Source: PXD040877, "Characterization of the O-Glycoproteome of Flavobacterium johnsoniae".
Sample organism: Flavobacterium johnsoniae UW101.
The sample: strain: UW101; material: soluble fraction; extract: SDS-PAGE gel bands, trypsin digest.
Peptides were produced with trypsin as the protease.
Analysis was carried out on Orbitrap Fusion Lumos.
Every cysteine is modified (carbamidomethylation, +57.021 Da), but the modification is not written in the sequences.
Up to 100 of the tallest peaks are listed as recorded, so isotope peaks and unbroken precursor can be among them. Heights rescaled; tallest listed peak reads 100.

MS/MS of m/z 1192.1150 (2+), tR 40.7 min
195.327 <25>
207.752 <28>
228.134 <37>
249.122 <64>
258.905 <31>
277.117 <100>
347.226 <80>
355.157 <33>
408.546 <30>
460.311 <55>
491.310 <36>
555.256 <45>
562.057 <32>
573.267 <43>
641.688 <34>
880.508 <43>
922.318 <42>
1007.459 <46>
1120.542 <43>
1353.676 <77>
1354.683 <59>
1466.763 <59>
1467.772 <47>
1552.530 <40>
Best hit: EFINSLNVLSQEEKEYLLSK [90%]
Modified residues: none
Chemical formula: C107H171N25O36
Theoretical neutral mass: 2382.2319 Da
Mass error: -6.9 ppm
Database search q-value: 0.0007
Organism: Flavobacterium johnsoniae
Marked peaks:
int IN 228.13
a2 249.12
b2 277.12
y3 347.23
y4 460.31
b5-H2O 573.27
y7 880.51
y11 1353.68
y11 iso1 1354.68
y12 1466.76
y12 iso1 1467.77